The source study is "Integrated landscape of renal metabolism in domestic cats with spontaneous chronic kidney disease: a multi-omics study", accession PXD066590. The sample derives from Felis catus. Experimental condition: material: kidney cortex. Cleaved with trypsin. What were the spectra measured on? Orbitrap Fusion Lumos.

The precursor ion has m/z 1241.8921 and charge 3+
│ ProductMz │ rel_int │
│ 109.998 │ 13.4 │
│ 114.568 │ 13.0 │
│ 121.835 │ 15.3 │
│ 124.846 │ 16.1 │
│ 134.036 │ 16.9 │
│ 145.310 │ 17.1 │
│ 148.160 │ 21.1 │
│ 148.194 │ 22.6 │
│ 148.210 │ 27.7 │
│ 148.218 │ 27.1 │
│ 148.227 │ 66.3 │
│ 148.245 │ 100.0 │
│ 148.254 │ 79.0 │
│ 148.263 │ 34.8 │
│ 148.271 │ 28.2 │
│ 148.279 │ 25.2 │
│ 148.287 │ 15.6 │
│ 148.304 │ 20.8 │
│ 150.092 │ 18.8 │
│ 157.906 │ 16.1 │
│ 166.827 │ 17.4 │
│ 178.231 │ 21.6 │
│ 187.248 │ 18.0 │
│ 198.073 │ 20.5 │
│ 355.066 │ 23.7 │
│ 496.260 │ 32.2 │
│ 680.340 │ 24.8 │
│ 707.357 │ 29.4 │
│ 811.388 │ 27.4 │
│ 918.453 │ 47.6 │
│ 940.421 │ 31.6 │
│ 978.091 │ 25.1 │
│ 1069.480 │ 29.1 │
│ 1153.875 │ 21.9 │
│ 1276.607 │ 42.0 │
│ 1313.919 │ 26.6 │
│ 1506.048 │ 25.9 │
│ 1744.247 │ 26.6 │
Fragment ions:
496.260	y4
680.340	b4
707.357	y6
811.388	b5
918.453	y8
940.421	b6
1069.480	b7
1276.607	y11
Peptide candidates: {"(tmt)-FESSMEEC(cam)GGDLQGPTGTFTSPNFPNPNPHSR": "probable"}
Chemical formula: C156[13C]4H236N43[15N]O55S2
Theoretical neutral mass: 3722.6569 Da
Precursor mass error: -0.6 ppm
Explained intensity: 24%
Bond coverage: 8 of 31
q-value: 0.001
Organism: Felis catus
Order not fixed by the main ion series: F1-S4, C8-S21, P22-F24, P25-N26, P27-N28, P29-R32